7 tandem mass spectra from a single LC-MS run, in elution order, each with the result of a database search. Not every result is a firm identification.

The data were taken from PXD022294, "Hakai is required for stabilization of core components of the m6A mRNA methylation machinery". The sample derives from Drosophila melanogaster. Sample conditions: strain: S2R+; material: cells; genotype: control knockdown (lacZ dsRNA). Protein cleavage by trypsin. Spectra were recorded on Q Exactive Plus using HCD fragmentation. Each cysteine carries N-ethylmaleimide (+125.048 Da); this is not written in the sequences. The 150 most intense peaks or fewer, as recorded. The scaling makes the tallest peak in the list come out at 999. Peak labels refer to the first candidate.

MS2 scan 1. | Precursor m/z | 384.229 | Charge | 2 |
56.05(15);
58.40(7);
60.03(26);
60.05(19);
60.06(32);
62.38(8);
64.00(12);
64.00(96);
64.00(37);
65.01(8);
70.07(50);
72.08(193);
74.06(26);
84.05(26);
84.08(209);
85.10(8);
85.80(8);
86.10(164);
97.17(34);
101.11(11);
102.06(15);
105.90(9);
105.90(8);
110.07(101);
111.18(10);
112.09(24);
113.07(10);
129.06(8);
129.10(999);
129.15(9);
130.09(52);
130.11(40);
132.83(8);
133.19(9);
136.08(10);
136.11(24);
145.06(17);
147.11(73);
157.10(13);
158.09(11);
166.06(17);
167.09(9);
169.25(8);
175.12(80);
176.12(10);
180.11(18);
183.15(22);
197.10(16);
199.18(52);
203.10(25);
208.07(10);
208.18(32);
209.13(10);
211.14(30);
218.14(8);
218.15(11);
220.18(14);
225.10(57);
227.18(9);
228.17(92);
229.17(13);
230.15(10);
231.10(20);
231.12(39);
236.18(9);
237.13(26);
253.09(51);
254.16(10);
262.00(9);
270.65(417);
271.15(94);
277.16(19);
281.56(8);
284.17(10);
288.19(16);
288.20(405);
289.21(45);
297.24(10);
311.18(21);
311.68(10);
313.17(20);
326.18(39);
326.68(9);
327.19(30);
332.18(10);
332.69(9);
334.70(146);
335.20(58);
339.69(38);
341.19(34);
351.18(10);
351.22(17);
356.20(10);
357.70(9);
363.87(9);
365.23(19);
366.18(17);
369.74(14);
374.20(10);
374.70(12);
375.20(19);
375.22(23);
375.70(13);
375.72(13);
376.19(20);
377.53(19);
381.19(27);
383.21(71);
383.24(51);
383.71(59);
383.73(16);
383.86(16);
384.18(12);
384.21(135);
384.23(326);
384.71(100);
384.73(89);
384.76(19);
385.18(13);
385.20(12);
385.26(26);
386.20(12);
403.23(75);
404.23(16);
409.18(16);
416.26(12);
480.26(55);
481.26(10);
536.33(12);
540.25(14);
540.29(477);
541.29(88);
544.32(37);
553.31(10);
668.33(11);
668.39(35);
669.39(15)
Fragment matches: nothing assigned
Peptide: unknown

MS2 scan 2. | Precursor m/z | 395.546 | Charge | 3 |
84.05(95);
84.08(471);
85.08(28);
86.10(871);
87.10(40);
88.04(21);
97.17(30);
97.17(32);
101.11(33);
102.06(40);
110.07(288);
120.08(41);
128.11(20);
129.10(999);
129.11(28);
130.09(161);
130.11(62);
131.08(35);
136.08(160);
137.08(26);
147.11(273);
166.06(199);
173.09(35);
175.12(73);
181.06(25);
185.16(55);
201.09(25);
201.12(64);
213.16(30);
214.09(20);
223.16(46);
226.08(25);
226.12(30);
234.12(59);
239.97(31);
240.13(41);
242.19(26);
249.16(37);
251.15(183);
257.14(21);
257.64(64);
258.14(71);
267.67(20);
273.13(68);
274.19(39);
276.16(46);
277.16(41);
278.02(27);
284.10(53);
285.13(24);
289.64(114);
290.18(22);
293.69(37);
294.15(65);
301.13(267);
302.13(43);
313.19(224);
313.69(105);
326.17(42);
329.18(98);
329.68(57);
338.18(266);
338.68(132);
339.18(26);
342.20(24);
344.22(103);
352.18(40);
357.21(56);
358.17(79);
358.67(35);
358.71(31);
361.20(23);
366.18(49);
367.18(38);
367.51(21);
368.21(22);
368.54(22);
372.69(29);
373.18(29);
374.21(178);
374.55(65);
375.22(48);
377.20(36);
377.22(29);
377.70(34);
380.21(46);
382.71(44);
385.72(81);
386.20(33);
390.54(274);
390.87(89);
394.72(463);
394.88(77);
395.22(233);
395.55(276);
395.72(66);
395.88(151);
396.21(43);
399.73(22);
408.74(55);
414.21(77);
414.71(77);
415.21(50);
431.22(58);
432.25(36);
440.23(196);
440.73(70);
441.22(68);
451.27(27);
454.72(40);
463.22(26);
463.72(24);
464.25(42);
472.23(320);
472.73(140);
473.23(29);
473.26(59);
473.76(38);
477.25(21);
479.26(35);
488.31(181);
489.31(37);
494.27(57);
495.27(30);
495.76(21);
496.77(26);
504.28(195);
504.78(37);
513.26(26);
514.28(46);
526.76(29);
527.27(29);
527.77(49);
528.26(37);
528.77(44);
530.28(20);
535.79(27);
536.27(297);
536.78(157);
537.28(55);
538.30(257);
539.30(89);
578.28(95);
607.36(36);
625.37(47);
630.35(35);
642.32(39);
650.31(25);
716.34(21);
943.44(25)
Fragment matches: nothing assigned
Peptide: not identified

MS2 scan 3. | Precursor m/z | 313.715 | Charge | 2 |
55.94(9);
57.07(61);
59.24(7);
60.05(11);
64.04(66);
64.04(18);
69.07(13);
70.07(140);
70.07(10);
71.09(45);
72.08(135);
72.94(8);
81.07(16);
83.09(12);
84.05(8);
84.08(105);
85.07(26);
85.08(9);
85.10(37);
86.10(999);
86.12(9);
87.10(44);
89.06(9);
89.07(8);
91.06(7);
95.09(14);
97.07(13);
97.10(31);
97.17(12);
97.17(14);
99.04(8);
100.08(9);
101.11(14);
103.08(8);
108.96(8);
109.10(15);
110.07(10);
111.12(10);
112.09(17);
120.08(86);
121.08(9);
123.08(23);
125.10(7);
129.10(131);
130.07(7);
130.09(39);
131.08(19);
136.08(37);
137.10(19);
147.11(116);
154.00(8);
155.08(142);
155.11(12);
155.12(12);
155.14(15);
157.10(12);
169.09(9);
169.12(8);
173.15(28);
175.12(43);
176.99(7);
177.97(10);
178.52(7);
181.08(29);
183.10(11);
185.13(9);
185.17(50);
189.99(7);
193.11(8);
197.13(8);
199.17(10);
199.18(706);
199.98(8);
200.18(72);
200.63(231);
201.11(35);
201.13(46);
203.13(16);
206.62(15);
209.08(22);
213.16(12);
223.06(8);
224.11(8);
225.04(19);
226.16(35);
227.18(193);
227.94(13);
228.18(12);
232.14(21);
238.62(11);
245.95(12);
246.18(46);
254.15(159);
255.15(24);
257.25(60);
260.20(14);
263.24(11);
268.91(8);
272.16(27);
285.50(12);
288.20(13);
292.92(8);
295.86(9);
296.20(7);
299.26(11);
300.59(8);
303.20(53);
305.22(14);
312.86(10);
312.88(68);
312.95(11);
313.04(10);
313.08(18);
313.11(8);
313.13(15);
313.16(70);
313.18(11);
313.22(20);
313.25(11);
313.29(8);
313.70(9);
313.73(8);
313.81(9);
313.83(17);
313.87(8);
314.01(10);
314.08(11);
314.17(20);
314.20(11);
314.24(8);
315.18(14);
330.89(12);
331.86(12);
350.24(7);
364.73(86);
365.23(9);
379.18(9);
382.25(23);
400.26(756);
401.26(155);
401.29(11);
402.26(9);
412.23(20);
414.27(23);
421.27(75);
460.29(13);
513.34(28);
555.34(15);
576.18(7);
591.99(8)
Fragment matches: nothing assigned
Peptide: no confident match

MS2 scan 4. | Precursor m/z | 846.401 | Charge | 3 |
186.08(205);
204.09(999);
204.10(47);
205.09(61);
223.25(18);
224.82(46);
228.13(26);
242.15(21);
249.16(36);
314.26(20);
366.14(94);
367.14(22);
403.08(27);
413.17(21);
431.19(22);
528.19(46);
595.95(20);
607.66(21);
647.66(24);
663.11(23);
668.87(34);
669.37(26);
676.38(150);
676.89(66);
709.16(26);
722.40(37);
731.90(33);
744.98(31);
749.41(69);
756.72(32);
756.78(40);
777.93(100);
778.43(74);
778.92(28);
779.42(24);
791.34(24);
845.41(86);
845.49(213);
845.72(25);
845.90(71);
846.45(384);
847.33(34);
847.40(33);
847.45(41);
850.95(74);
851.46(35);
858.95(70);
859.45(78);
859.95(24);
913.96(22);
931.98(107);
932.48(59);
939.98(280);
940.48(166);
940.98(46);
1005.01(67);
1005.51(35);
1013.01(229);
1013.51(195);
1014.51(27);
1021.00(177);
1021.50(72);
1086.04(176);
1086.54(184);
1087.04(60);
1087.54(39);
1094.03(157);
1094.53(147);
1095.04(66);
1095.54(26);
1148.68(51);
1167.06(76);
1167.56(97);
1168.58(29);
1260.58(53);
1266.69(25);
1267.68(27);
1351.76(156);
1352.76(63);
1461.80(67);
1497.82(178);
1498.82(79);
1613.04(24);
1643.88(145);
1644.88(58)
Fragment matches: nothing assigned
Peptide: unknown

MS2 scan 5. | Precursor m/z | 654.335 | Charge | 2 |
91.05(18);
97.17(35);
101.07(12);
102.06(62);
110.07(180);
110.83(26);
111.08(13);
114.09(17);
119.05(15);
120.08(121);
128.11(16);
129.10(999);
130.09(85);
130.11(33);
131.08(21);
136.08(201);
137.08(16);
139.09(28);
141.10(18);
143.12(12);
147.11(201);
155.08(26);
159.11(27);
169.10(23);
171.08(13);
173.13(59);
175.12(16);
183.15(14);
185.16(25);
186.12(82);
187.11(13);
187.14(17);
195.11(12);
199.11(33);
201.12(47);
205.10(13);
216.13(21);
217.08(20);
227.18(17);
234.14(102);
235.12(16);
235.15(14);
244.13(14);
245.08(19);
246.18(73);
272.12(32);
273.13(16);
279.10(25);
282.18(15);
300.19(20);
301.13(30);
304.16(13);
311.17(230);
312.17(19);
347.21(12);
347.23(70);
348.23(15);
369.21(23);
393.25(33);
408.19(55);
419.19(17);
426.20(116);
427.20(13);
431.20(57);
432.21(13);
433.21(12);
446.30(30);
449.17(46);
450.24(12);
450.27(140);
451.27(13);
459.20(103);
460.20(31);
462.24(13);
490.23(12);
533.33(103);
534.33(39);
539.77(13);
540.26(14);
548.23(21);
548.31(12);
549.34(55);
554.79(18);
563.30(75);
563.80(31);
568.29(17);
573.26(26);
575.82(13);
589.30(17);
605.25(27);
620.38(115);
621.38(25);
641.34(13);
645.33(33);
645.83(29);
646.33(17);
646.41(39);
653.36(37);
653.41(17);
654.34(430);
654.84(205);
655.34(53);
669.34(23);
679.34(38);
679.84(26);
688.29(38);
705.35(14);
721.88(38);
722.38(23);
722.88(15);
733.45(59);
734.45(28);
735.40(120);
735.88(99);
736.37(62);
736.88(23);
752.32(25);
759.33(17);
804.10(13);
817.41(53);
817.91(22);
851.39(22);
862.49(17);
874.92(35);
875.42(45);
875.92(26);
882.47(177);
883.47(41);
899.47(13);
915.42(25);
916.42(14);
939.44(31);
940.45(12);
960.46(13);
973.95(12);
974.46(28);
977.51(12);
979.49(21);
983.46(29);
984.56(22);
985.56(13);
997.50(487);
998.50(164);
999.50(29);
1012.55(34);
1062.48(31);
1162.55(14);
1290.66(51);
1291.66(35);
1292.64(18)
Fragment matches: y1 = 147.11, y2 = 246.18, y4 = 446.30, y5 = 533.33, y9 = 979.49, b10 = 1062.48, y1-H2O = 129.10, y1-NH3 = 130.09, b3-H2O = 311.17, precursor-H2O^2 = 645.33, precursor^2 = 654.34, imm(Q) = 101.07, y1-H2O isotope = 130.11, b3-H2O isotope = 312.17, y5 isotope = 534.33, precursor-H2O^2 isotope = 645.83, precursor-H2O^2 2nd isotope = 646.33, precursor^2 isotope = 654.84, precursor^2 2nd isotope = 655.34
Peptide: TNLGQNM[Oxidation]SISVK
Estimated probability: 55%

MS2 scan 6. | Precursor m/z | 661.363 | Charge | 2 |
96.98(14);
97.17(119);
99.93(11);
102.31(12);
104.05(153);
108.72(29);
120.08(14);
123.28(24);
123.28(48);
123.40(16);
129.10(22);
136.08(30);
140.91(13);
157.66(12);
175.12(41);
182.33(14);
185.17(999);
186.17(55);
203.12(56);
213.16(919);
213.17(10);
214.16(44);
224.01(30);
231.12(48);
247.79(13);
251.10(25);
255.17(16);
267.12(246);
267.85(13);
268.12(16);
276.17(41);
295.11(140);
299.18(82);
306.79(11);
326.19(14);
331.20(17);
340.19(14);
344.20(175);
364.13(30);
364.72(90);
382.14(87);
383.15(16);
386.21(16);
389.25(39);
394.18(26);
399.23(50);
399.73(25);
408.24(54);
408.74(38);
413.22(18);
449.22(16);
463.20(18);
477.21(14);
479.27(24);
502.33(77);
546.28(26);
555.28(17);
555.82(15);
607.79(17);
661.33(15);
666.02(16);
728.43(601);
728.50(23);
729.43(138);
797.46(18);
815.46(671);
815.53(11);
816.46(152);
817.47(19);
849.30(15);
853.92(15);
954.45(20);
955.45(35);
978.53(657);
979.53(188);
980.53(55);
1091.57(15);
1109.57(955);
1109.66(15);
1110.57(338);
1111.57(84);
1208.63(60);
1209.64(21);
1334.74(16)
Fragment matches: nothing assigned
Peptide: none found

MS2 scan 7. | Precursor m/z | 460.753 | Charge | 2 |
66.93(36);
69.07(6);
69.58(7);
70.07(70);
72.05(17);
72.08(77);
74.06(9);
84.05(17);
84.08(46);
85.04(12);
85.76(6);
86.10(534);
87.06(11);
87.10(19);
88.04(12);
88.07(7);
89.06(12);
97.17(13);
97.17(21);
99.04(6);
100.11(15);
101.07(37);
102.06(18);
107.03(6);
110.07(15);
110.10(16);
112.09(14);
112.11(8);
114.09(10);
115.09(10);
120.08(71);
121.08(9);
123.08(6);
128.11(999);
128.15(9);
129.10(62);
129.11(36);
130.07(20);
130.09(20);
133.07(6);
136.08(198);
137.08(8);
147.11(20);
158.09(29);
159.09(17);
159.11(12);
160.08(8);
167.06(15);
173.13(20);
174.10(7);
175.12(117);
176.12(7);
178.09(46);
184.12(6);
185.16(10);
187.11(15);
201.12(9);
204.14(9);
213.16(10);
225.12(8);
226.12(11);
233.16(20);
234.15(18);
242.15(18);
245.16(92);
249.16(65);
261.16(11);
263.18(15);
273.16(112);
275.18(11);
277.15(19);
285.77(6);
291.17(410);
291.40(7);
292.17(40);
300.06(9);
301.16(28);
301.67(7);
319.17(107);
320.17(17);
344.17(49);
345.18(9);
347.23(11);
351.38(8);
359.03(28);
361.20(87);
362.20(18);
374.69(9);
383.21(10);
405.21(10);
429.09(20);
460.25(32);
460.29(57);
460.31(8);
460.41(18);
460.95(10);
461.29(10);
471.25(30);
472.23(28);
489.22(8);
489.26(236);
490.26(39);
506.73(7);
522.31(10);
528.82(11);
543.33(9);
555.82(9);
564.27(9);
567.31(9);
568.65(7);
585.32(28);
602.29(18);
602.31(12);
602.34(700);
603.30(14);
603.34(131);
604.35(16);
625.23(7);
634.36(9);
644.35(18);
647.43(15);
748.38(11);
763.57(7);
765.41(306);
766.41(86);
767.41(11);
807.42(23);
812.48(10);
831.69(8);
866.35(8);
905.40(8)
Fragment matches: nothing assigned
Peptide: unknown